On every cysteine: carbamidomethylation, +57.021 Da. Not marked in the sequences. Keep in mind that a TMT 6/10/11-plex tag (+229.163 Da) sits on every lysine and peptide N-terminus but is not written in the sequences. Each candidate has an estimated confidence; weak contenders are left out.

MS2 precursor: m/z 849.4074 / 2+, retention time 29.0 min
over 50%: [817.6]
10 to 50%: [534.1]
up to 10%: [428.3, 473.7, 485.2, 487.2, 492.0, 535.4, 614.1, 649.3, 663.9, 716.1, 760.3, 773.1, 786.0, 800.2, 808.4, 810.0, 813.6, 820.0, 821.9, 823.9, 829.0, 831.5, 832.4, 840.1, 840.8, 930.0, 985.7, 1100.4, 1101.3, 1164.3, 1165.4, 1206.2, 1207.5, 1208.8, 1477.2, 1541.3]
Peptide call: M(+15.99)DGEGNAEDGTK
Match probability: 90%
PTMs: oxidation on M1
Elemental formula: C62[13C]8H114N16[15N]2O28S
Precursor mass error: +1.3 ppm
Explained intensity: 19%
Cleavages seen: 2 of 11
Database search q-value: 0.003
Source protein: Sodium channel regulatory subunit beta-2 (Scn2b, Q56A07)
Organism: Mus musculus
Precursor neutral mass: 1696.800 Da
Order not fixed by the main ion series: M1-D2, G3-D9, G10-K12
Matched peaks:
* 534.1 = y3
* 492.0 = b2
* 1164.3 = b9
* 831.5 = y6-H2O
* 832.4 = y6-H2O M+1
* 1165.4 = b9 M+1

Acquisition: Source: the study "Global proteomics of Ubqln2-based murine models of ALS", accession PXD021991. Species in the dataset: Homo sapiens and Mus musculus. Recorded for this sample: material: hippocampus; tmt channels: Ubqln2 knockout and wild type littermates mixed; method: TMT10-plex SPS-MS3, Orbitrap Fusion; fraction: 5. Digestion of the proteins employed trypsin. Fragmentation was done with CID. Expect fragment mass errors of up to 0.5 m/z.